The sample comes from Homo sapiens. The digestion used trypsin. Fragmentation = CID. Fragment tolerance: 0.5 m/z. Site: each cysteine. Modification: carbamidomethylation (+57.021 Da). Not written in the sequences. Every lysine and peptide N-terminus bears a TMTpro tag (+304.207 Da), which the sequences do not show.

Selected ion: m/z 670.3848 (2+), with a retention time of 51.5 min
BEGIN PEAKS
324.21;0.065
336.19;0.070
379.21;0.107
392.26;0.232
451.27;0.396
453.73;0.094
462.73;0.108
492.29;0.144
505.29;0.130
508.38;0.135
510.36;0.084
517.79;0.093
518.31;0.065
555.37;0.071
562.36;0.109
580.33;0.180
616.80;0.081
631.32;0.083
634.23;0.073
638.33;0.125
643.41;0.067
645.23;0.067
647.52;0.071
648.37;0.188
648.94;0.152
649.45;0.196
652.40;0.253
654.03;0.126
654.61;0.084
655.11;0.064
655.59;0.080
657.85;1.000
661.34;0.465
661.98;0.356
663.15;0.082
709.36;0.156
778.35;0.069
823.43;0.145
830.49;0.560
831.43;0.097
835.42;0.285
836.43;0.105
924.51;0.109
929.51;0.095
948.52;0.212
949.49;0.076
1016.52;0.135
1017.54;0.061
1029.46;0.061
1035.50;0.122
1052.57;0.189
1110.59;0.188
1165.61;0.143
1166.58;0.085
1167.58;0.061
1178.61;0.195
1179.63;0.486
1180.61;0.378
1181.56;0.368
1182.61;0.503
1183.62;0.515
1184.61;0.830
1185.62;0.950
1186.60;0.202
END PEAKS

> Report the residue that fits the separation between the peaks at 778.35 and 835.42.
Measured gap 57.07 versus residue mass 57.02: a match to glycine (G).

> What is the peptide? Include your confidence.
  SLGFNTQIR (99%)

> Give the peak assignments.
392.26 is b1+, 505.29 is b2+, 562.36 is b3+, 631.32 is y5+, 661.34 is p-H2O++, 709.36 is b4+, 778.35 is y6+, 823.43 is b5+, 835.42 is y7+, 836.43 is y7+ 13C, 924.51 is b6+, 948.52 is y8+, 949.49 is y8+ 13C, 1035.50 is b7-NH3+, 1052.57 is b7+, 1165.61 is b8+, 1166.58 is b8+ 13C